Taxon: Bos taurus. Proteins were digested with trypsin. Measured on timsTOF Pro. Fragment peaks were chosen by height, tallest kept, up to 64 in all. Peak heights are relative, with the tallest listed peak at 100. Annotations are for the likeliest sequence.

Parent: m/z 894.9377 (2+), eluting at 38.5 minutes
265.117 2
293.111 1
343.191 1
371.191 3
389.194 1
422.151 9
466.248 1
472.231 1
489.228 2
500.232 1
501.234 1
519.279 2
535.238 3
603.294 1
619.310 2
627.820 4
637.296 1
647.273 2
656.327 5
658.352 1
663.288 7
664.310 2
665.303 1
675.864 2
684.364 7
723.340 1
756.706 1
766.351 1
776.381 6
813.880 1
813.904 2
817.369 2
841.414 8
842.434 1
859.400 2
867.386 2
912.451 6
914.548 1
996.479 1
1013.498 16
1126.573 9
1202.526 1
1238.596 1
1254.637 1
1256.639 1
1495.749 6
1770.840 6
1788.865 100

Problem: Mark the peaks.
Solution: 519.279 y5, 656.327 y6, 841.414 y8, 912.451 y9, 1013.498 y10, 1126.573 y11, 1254.637 y12, 627.820 y12^2, 684.364 y13^2, 293.111 b2, 422.151 b3, 535.238 b4, 663.288 b5, 776.381 b6, 664.310 b12^2, 996.479 y10-17, 619.310 y12-17^2, 675.864 y13-17^2, 859.400 b7-18, 265.117 a2, 1788.865 p, 371.191 int(ELQ), 500.232 int(EELQ)

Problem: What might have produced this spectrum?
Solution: {"YEELQITAGQHGDSLK": 0.99}

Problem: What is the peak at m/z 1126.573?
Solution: m/z 1126.573 is assigned as y11, that is, the last 11 residues (ITAGQHGDSLK), charge 1+.

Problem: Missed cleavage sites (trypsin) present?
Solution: It has none.

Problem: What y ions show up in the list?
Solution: y5, y6, y8, y9, y10, y11, y12 and y13.

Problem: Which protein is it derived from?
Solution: Keratin, type II cytoskeletal 1 (KRT1, G3N0V2), residues 373 to 388.